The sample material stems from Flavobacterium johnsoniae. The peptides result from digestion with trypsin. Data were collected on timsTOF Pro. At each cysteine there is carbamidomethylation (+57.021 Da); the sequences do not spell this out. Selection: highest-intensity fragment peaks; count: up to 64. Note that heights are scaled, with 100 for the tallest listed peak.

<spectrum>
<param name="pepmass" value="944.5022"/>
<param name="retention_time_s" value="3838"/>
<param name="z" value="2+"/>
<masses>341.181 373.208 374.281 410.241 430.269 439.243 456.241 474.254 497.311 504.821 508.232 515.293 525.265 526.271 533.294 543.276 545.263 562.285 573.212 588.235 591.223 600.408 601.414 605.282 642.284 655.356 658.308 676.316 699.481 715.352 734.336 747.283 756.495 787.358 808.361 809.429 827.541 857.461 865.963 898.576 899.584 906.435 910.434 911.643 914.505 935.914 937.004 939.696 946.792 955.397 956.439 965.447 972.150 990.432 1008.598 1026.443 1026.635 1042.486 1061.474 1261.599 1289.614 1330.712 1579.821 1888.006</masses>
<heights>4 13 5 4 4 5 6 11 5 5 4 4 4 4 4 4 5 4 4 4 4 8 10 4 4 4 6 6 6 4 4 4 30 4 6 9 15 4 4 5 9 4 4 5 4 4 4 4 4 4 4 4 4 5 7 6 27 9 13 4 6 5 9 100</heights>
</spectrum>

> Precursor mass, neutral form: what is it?
1886.990 Da. Working: subtract the proton mass 1.00728 from the m/z, then multiply by 2.

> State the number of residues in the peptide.
19 residues long.

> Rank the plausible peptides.
GTITTSDGEQAAGVNIILK 99%

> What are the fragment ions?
[(1888.006, "p"), (756.495, "y(7)"), (1026.635, "y(10)"), (827.541, "y(8)"), (373.208, "b(4)"), (1061.474, "b(11)"), (474.254, "b(5)"), (600.408, "y(5)"), (456.241, "b(5)-H2O"), (676.316, "b(7)"), (699.481, "y(6)"), (658.308, "b(7)-H2O"), (990.432, "b(10)"), (898.576, "y(9)"), (543.276, "b(6)-H2O"), (655.356, "y(13)-H2O++")]